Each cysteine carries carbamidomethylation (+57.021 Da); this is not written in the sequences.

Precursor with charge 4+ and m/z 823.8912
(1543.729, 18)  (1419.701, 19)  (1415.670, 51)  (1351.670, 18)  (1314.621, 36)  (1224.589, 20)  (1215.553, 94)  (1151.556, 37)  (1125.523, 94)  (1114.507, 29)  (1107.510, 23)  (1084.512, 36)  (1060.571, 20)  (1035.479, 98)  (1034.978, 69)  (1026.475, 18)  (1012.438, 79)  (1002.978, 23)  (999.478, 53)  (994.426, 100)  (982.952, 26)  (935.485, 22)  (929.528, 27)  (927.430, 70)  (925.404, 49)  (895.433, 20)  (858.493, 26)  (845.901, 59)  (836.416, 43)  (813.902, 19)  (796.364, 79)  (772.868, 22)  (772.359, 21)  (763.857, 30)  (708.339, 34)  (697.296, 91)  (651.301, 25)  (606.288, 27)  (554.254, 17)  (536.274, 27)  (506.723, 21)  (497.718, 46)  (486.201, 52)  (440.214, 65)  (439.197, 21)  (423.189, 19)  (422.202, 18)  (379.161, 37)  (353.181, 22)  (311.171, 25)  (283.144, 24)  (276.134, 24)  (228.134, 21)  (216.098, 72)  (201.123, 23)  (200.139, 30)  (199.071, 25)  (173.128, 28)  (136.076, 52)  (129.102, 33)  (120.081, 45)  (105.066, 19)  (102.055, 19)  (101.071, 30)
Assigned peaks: y3 +M[Oxidation]EK (423.19) | y4 +L (536.27) | y5 +D (651.30) | y7 +GK (836.42) | y8 +Y (999.48) | y9 +D (1114.51) | y10 +T (1215.55) | y11 +V (1314.62) | y12 +T (1415.67) | y12++ (708.34) | y13 +Q (1543.73) | y14++ +F (845.90) | y15++ +Y (927.43) | y17++ +SQ (1034.98) | y18++ +V (1084.51) | b3 +[Gln->pyro-Glu]-QAK (311.17) | b4 +E (440.21) | b6 +PC (697.30) | b7 +V (796.36) | b8 +E (925.40) | b9 +S (1012.44) | b9++ (506.72) | b10 +L (1125.52) | b11 +V (1224.59) | y1-H2O (129.10) | y8-CH4SO (935.49) | y10-CH4SO (1151.56) | y12-CH4SO (1351.67) | y13-NH3++ (763.86) | y14-CH4SO++ (813.90) | y15-CH4SO++ (895.43) | y16-NH3++ (982.95) | y17-CH4SO++ (1002.98) | b4-H2O (422.20) | b9-H2O (994.43) | b9-H2O++ (497.72) | b10-H2O (1107.51) | b10-H2O++ (554.25) | int(SL-CO) (173.13) | int(AK) (200.14) | int(SL) (201.12) | int(SQ) (216.10) | int(FQ) (276.13) | int(SQY) (379.16) | int(QYF) (439.20) | int(EPCV) (486.20) | immonium Q (101.07) | immonium E (102.06) | immonium F (120.08) | immonium Y (136.08) | y17++ isotope (1035.48)
Top candidate: [Gln->pyro-Glu]-QAKEPCVESLVSQYFQTVTDYGKDLM[Oxidation]EK
Est. probability: 99%
Theoretical neutral mass: 3291.5315 Da | Precursor error: +1.3 ppm | Share of listed intensity explained: 88% | Species: Homo sapiens | Observed mass: 3291.536 Da | Residues whose order the peaks leave open: Q1-K3, P5-C6, S12-Q13, G22-K23, M26-K28

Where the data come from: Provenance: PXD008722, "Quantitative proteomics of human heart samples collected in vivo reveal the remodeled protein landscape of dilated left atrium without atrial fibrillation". Sampled organism(s): Homo sapiens. The sample was digested using trypsin. Instrument = Q Exactive; fragmentation = HCD.